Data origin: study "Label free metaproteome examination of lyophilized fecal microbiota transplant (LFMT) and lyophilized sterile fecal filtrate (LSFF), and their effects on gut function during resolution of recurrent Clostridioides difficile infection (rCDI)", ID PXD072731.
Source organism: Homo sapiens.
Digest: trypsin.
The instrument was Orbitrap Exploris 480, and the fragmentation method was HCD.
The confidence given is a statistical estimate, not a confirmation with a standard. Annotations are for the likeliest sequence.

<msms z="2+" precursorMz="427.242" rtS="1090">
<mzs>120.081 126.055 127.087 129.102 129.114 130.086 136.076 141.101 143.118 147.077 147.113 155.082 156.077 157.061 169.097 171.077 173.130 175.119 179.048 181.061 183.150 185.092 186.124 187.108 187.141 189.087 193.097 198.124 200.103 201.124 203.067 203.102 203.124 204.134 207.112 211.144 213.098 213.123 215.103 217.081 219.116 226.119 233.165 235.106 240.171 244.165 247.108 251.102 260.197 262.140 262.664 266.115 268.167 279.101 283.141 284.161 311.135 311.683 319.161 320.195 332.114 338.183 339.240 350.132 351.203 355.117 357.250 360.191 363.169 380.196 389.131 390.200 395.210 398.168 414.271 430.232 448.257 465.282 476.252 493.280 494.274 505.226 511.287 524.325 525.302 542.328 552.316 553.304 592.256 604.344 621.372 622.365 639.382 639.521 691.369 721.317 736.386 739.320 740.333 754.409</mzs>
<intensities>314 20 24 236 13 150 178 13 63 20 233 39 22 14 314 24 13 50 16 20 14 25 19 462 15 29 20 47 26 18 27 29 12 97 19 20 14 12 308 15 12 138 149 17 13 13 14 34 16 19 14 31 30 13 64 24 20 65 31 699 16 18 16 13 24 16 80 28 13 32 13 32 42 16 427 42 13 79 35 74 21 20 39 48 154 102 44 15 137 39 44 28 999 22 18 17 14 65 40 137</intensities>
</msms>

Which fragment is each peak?
y1 +K at 147.113 | y2 +L at 260.197 | y3 +P at 357.250 | y4 +G at 414.271 | y5 +Q at 542.328 | y6 +P at 639.382 | y6(2+) at 320.195 | y7 +D at 754.409 | b2 +VD at 215.103 | y1-H2O at 129.102 | y1-NH3 at 130.086 | y3-H2O at 339.240 | y5-NH3 at 525.302 | y6-NH3(2+) at 311.683 | a2 at 187.108 | a3 at 284.161 | int. GP-CO at 127.087 | int. GP at 155.082 | int. PL-CO at 183.150 | int. PQ-CO at 198.124 | int. PL at 211.144 | int. PQ at 226.119 | int. GPL at 268.167 | int. PQG at 283.141 | int. PQGP at 380.196 | int. DPQG at 398.168 | int. PQGPL at 493.280

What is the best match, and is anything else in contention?
VDPQGPLK
Reliability: 99%

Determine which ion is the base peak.
The ion y6 gives the peak at m/z 639.382; it corresponds to the last 6 residues (PQGPLK), charge 1+.

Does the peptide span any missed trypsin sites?
None.

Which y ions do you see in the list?
y1, y2, y3, y4, y5, y6 and y7.

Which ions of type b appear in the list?
b2.